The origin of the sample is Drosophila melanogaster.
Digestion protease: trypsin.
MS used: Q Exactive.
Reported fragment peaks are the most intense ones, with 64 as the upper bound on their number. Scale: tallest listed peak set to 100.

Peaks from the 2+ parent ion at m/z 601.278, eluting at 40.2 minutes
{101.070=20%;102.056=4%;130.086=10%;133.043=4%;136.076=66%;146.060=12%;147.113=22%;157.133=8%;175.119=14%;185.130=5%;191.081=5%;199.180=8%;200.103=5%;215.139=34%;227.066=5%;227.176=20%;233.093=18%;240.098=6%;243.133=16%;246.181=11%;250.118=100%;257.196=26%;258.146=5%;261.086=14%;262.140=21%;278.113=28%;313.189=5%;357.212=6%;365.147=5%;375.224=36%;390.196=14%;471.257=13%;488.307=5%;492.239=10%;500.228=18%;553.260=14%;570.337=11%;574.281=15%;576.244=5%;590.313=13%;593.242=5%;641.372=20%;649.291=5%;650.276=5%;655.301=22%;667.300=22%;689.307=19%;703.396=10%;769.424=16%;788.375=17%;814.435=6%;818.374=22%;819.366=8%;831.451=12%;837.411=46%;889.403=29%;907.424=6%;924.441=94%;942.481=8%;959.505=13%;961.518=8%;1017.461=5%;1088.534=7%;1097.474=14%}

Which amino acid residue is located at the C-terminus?
Lysine, K.

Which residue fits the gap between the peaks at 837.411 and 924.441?
Peak-to-peak difference 87.030; matches serine (S), residue mass 87.032.

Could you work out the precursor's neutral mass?
(m/z − 1.00728) × 2 = 1200.541 Da.

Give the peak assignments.
immonium E at 102.056, y1-NH3 at 130.086, immonium Y at 136.076, y1 at 147.113, a2 at 250.118, y2-H2O at 258.146, b2-NH3 at 261.086, b2 at 278.113, b3 at 365.147, y3 at 390.196, y4 at 553.260, b6 at 649.291, y5-NH3 at 650.276, y5 at 667.300, y7 at 837.411, y8-NH3 at 907.424, y8 at 924.441

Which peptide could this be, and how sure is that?
NYSGLNYNEK 99%
Likely interfering peptide: IEQQINTEVK (2+), giving b2 at 243.133, y2 at 246.181, y3 at 375.224, y5 at 590.313, y6 at 703.396, y7 at 831.451